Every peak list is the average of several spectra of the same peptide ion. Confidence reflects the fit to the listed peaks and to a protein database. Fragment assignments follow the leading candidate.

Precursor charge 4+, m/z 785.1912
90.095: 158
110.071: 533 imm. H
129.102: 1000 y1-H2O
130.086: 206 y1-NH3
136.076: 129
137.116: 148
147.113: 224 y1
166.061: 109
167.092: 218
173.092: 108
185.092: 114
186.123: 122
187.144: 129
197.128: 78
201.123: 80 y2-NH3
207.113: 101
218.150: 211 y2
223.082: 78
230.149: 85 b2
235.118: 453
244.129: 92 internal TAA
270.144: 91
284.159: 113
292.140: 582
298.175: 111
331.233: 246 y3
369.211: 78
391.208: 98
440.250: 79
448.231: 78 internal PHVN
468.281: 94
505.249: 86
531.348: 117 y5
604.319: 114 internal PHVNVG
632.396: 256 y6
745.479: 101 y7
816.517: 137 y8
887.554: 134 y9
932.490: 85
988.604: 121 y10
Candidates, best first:
  TKPHVNVGT[+57.0215]IGHVDHGKTTLTAAITTVLAK (prob. 90%)
Modifications: carbamidomethylation on T9; Chemical formula: C138H233N41O42; Explained intensity: 53%

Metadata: Sample from Escherichia coli. Fragmented by HCD.